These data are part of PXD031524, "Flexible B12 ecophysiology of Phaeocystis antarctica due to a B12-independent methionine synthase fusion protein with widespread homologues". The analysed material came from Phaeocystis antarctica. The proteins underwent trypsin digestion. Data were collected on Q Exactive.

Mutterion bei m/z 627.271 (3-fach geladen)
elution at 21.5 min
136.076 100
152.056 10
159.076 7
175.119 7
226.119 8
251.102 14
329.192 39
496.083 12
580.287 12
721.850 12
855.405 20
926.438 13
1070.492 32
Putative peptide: AAYSC(cam)ADAGSASGSGHTPGR (0.90)
Mods: carbamidomethylation on C5; Calculated mass: 1878.7915 Da; Backbone bonds with an ion: 5 of 19; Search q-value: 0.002; Species: Phaeocystis antarctica; Observed mass: 1878.791 Da; Order taken from the database: A1-A8, G9-S10, S12-T17, P18-G19
Peak identities:
136.076 100 = imm Y
152.056 10 = unknown
159.076 7 = internal SA
175.119 7 = y1
226.119 8 = unknown
251.102 14 = internal YS
329.192 39 = y3
496.083 12 = unknown
580.287 12 = unknown
721.850 12 = unknown
855.405 20 = y9
926.438 13 = y10
1070.492 32 = y12